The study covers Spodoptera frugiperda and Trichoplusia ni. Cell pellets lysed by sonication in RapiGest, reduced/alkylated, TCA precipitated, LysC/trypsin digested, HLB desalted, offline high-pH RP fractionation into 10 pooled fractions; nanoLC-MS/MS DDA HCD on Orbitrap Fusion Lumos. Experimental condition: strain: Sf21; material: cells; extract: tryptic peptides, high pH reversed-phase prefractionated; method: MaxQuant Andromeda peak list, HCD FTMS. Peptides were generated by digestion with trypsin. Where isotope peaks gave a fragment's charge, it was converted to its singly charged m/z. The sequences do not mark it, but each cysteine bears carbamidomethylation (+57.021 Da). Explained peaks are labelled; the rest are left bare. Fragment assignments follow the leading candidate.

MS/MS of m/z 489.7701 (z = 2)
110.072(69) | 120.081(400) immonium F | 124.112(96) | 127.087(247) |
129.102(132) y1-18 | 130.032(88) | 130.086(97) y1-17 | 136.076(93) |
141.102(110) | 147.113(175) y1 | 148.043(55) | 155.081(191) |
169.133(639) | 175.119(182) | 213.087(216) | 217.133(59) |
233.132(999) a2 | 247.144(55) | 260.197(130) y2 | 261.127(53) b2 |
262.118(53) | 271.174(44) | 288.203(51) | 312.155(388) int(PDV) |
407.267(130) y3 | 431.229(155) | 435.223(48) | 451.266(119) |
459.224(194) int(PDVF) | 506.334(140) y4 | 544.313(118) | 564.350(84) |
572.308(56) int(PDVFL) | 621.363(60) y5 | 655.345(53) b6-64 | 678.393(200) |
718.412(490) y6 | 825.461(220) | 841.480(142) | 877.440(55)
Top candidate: M(+15.99)LPDVFLK, probability 99%
Mods: oxidation on M1
Molecular formula: C46H75N9O12S
Calculated monoisotopic mass: 977.5256 Da
Precursor mass error: +0.1 ppm
Bonds covered: 6 of 7
Precursor neutral mass: 977.526 Da
Order taken from the database: M1-L2